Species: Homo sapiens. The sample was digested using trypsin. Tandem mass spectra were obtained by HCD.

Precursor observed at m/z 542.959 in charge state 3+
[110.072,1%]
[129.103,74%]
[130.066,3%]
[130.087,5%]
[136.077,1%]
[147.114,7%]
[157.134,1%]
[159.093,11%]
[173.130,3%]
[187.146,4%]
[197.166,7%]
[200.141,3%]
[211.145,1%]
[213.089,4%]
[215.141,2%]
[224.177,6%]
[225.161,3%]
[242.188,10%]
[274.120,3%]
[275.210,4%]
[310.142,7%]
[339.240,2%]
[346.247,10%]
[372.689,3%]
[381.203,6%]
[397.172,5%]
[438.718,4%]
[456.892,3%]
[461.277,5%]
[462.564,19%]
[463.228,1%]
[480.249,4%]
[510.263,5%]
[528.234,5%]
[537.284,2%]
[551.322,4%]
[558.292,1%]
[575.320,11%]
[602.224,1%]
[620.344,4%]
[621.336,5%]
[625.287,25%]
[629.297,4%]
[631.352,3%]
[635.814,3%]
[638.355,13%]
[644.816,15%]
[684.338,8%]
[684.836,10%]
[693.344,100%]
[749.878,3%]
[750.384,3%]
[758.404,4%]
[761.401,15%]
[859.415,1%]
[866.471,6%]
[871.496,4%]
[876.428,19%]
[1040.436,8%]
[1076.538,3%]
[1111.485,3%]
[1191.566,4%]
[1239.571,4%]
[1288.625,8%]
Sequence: KLPPDSLDWNDAKK
ID confidence: 0.99
PTMs: none | Theoretical neutral mass: 1625.8413 Da | Bond coverage: 12 of 13 | Source protein: FYVE, RhoGEF and PH domain-containing protein 4 (FGD4, Q96M96) | Residues: 365-378 | Species: Homo sapiens | Measured neutral mass: 1625.855 Da | Order taken from the database: K1-L2
Annotated peaks: 693.34 is y12^2, 129.10 is y1-H2O, 625.29 is int(PPDSLD), 876.43 is y7, 462.56 is y12^3, 761.40 is y6, 644.82 is y11^2, 638.36 is b6, 159.09 is imm(W), 575.32 is y5, 684.84 is y12-NH3^2, 242.19 is b2, 346.25 is y3, 1288.63 is y11, 684.34 is y12-H2O^2, 310.14 is int(PPD), 147.11 is y1, 866.47 is b8, 224.18 is b2-H2O, 381.20 is y6^2, 397.17 is int(PPDS), 461.28 is y4, 510.26 is int(PPDSL), 130.09 is y1-NH3, 528.23 is int(PDSLD), 1191.57 is y10, 275.21 is y2, 551.32 is b5, 438.72 is y7^2, 213.09 is int(PD), 620.34 is b6-H2O, 200.14 is int(AK), 225.16 is b2-NH3, 1076.54 is y9, 635.81 is y11-H2O^2, 372.69 is y6-NH3^2, 537.28 is prec-NH3^3, 339.24 is b3, 211.15 is int(LP), 558.29 is y5-NH3